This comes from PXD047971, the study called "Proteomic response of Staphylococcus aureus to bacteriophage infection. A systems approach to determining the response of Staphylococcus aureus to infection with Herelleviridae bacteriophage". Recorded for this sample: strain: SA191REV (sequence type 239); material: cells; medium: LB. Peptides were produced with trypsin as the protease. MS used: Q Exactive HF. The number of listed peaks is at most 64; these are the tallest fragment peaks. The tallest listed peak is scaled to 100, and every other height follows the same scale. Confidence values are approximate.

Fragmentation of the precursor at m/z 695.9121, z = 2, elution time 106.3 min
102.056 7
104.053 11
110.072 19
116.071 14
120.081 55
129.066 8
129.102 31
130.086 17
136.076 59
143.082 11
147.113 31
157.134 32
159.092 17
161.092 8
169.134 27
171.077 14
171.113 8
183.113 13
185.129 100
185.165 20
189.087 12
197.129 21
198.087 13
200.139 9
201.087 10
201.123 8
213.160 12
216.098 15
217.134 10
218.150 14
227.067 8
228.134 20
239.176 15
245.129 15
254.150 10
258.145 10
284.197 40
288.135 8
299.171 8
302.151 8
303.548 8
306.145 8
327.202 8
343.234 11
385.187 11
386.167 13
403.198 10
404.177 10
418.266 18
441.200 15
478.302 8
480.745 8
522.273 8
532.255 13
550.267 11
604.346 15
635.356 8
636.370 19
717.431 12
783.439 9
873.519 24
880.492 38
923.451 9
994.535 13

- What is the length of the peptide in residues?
  13 residues long.

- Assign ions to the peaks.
  120.08 immonium F; 129.10 y1-18; 130.09 y1-17; 147.11 y1; 157.13 a2; 185.13 b2; 200.14 y2-18; 201.12 y2-17; 218.15 y2; 284.20 b3; 288.14 int(FGT-18); 302.15 int(PFG); 306.15 int(FGT); 327.20 int(VIN); 403.20 int(PFGT); 478.30 y4; 550.27 int(PFGTF); 636.37 y6; 783.44 y7; 880.49 y8; 994.54 y9

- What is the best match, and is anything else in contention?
  LAVINPFGTFIAK (90%)

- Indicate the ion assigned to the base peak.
  The peak at m/z 185.129 is b2: the first 2 residues (LA), charge 1+.

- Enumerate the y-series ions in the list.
  y1, y2, y4, y6, y7, y8 and y9.

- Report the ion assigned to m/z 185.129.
  The ion observed at m/z 185.129 is b2. It represents the first 2 residues (LA), charge 1+.